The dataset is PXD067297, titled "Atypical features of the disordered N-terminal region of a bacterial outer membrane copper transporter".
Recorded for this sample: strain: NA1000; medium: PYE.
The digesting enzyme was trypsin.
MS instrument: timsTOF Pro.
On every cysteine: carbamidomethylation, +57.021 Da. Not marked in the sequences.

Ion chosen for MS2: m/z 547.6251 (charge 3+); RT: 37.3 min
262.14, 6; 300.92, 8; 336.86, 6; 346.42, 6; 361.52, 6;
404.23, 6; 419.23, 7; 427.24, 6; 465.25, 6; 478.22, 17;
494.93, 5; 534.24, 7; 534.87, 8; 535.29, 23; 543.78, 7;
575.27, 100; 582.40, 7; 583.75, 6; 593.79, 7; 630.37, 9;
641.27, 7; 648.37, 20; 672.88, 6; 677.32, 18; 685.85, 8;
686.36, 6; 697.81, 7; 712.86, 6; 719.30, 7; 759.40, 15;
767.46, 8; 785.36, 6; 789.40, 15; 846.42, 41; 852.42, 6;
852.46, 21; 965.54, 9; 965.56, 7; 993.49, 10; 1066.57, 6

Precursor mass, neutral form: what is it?
1639.853 Da, calculated as (m/z − 1.00728) × 3.

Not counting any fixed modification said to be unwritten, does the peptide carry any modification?
No, there is none to report.

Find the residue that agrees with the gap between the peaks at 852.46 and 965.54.
The peaks are 113.08 apart, matching leucine or isoleucine (L/I) with residue mass 113.08.

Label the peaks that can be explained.
262.14 (y2 +DK), 478.22 (y4 +TD), 575.27 (y5 +P), 789.40 (y7 +LT), 846.42 (y8 +G), 993.49 (y9 +F), 535.29 (b5), 648.37 (b6 +I), 852.46 (b8 +FG), 965.54 (b9 +L), 712.86 (y13-NH3^2), 419.23 (internal TIFG)

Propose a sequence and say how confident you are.
1. KAYATIFGLTPTDDK	99%